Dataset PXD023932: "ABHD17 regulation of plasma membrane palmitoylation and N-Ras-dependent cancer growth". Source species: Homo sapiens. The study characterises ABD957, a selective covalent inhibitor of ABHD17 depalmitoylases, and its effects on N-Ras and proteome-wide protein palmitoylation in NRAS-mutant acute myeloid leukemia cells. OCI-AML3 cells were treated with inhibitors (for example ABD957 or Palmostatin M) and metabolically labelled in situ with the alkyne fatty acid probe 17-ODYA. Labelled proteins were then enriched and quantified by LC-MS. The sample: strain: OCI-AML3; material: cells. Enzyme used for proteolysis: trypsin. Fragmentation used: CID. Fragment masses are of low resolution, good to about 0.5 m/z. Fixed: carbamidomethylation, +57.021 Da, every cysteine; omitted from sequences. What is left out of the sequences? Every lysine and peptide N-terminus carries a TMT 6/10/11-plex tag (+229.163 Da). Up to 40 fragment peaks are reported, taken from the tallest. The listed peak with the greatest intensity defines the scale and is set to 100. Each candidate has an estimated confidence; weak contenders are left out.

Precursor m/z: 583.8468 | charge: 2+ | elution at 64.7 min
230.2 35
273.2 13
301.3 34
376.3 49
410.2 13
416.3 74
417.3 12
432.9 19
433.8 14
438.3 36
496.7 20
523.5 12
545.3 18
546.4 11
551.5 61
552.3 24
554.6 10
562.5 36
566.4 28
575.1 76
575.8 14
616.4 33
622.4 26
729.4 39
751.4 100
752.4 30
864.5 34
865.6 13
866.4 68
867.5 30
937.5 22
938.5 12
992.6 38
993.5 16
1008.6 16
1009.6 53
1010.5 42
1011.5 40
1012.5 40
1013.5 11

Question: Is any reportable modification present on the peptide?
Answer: None to report.

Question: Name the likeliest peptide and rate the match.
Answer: AHLAELQR
Conf.: near certain, 99%

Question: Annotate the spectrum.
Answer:
- 751.4: b5
- 575.1: p-H2O^2
- 416.3: y3
- 866.4: y7
- 551.5: b3
- 376.3: b5^2
- 729.4: y6
- 992.6: b7
- 438.3: b2
- 301.3: b1
- 864.5: b6
- 616.4: y5
- 867.5: y7+i
- 752.4: b5+i
- 622.4: b4
- 552.3: b3+i
- 432.9: b6^2
- 545.3: y4
- 993.5: b7+i
- 410.2: a2
- 865.6: b6+i
- 273.2: a1
- 523.5: a3
- 417.3: y3+i

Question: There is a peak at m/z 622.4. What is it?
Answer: Assignment for m/z 622.4: b4, i.e. the first 4 residues (AHLA), charge 1+.